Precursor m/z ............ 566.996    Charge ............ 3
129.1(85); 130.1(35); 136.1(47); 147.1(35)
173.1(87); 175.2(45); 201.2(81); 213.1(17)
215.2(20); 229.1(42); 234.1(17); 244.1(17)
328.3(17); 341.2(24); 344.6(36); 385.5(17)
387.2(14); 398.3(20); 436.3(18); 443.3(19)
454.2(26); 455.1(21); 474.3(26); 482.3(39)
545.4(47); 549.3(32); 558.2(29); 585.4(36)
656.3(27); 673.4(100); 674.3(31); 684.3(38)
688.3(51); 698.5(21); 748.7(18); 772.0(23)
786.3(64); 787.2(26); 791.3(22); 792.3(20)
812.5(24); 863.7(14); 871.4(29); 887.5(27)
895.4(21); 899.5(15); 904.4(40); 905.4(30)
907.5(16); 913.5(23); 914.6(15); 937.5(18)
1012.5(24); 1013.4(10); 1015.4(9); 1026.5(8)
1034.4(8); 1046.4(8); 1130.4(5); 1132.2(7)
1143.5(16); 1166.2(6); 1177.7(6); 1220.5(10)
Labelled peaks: 175.2: y1+ | 387.2: y3+ | 474.3: y4+ | 545.4: y5+ | 673.4: y6+ | 887.5: y8+ | 1015.4: y9+ | 558.2: y10++ | 585.4: b5+ | 684.3: b6+ | 812.5: b7+ | 913.5: b8+ | 1026.5: b9+ | 895.4: b8-H2O+ | 656.3: y6-NH3+ or a6+ | 786.3: y14++ or y7+ | 674.3: y6+ isotope | 914.6: b8+ isotope
Peptide call: KEVEVVQTIQASVIR
Confidence: 99%
Other candidates: none found
Bonds covered: 9 of 14
From protein: Major vault protein (mvp.S, A0A8J1LWL1)
Precursor neutral mass: 1697.966 Da
Order not fixed by the main ion series: K1-V5, V13-I14

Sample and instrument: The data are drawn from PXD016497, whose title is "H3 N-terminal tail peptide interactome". Origin (species): Xenopus laevis. Sample details: material: egg extract; extract: biotinylated H3.3 N-terminal tail peptide pull-down, streptavidin beads. Digestion of the proteins employed trypsin. Data were collected with HCD fragmentation on Orbitrap Fusion. The fragment scans are low resolution (about ±0.5 m/z).